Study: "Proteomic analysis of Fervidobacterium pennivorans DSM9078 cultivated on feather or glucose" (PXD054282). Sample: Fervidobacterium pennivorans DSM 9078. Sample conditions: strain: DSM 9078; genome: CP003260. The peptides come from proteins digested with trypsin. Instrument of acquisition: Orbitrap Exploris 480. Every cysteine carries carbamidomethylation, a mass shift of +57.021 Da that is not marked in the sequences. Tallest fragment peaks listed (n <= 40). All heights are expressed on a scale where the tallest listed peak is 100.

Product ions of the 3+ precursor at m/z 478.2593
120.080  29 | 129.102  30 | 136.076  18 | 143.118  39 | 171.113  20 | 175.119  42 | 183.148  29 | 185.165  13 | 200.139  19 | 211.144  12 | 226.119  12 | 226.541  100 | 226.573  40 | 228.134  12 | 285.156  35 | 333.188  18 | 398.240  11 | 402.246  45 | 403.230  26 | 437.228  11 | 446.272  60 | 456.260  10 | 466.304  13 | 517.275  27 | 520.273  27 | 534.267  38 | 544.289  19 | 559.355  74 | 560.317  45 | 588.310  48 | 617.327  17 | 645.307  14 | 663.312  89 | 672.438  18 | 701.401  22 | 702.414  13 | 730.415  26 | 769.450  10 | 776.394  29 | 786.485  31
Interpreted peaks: 663.312 = y5, 560.317 = b5, 175.119 = y1, 534.267 = y4, 120.080 = immonium F, 776.394 = y6, 403.230 = y3, 645.307 = y5-H2O, 226.119 = b2-NH3, 437.228 = y7++
Peptide candidates:
1) NKFGIPIEMVER	0.99
Error: +1.2 ppm | Explained intensity: 28% | Cleavages seen: 6 of 11 | Taxon: Fervidobacterium pennivorans | Observed mass: 1431.756 Da
Looks chimeric with: GLNLILTGR, 2+, precursor 478.80. Ions: 171.113 = b2, 285.156 = b3, 333.188 = y3, 398.240 = b4, 446.272 = y4, 559.355 = y5, 672.438 = y6, 786.485 = y7